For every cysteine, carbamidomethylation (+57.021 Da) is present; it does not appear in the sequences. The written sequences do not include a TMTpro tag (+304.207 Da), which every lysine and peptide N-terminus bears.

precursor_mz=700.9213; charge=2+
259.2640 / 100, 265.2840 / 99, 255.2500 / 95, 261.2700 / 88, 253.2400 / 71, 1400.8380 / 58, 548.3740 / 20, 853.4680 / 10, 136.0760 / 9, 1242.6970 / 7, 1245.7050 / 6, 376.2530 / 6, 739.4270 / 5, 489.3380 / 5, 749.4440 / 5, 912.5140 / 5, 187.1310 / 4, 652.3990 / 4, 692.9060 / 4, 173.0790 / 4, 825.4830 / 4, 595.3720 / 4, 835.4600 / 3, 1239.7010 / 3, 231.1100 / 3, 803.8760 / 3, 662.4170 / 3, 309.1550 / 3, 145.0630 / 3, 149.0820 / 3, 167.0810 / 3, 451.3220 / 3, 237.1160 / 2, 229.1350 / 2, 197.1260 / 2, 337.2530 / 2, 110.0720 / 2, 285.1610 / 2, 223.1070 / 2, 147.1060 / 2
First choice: ALYSNPK
Match confidence: good
Next best: n/a
PTMs: only the fixed ones
Chemical formula: C52[13C]14H107N11[15N]4O17
Mass error: -2.9 ppm
Explained intensity: 21%
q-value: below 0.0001
From protein: Carboxypeptidase (Scpep1, G3H1D5)
Location: 401-407
Precursor neutral mass: 1399.828 Da
Labelled peaks:
451.3220,y1
548.3740,y2
662.4170,y3
749.4440,y4
912.5140,y5
376.2530,b1
489.3380,b2
652.3990,b3
739.4270,b4
853.4680,b5
835.4600,b5-H2O
825.4830,a5
1400.8380,parent
136.0760,immonium Y

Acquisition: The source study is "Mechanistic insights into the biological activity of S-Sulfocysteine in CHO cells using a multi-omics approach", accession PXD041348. Species sampled: Cricetulus griseus. Conditions of this sample: run type: fraction series; strain: CHO-K1 GS; material: cells; extract: tryptic peptides, high pH reversed-phase fraction; fraction: fraction 3. Enzyme used for proteolysis: trypsin. The measurements were made on timsTOF Pro.